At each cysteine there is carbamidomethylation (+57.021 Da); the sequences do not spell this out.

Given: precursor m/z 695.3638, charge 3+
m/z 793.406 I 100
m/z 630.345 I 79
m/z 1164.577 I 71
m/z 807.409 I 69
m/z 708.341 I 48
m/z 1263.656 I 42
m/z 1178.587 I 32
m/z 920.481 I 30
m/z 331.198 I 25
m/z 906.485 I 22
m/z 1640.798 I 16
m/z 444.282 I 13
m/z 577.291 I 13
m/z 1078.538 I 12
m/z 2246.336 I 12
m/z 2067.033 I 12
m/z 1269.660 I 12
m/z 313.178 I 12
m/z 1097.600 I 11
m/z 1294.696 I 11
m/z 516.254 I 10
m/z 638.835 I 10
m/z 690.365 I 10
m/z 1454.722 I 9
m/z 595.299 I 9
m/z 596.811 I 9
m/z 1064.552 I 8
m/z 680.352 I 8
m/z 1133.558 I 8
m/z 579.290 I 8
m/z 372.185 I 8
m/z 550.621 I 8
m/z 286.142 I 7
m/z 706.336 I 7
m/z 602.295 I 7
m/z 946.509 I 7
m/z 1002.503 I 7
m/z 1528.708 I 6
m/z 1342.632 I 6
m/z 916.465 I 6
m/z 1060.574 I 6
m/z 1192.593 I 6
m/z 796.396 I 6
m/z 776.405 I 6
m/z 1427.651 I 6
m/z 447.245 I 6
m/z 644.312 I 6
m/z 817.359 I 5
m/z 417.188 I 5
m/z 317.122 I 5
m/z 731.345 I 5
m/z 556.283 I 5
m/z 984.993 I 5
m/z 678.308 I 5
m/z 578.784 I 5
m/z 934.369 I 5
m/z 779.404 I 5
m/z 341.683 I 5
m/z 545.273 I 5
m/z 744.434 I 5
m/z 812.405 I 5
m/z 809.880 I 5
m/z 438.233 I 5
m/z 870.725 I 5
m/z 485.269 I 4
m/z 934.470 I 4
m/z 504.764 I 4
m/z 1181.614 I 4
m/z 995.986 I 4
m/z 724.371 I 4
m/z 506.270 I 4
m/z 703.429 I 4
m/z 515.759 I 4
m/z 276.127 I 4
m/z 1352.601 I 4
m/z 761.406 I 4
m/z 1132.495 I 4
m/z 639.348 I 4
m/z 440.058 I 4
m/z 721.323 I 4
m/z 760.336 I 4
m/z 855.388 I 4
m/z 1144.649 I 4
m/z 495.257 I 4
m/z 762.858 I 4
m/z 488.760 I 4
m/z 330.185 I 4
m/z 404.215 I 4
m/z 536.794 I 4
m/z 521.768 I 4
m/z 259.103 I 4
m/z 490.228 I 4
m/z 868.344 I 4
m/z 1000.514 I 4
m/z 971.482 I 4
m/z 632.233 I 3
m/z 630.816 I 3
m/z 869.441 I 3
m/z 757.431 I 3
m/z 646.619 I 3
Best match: YKGDIMVLSGNLYGEIPSK
Estimated probability: 0.99
Mods: none
Elemental formula: C94H150N22O29S
Precursor mass error: +1.7 ppm
Backbone bonds with an ion: 10 of 18
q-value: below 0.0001
Observed mass: 2083.070 Da
Residues the ladder does not order: Y1-I5, S9-G10, G14-E15, P17-K19
Annotation: y3 +PSK 331.198, y4 +I 444.282, y6 +GE 630.345, y7 +Y 793.406, y8 +L 906.485, y11 +SGN 1164.577, y12++ +L 639.348, b5 577.291, b6 +M 708.341, b7 +V 807.409, b7++ 404.215, b8 +L 920.481, b10 +SG 1064.552, b11 +N 1178.587, b13 +LY 1454.722, b15 +GE 1640.798, y12-NH3++ 630.816, y13-NH3++ 680.352, b9-H2O++ 495.257, b15-NH3++ 812.405, internal SGN 259.103, internal GDI 286.142, internal LSGN 372.185

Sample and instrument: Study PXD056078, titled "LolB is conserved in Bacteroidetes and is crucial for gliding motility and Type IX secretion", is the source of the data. Species sampled: Flavobacterium johnsoniae. Digest: trypsin. Recorded on timsTOF Pro.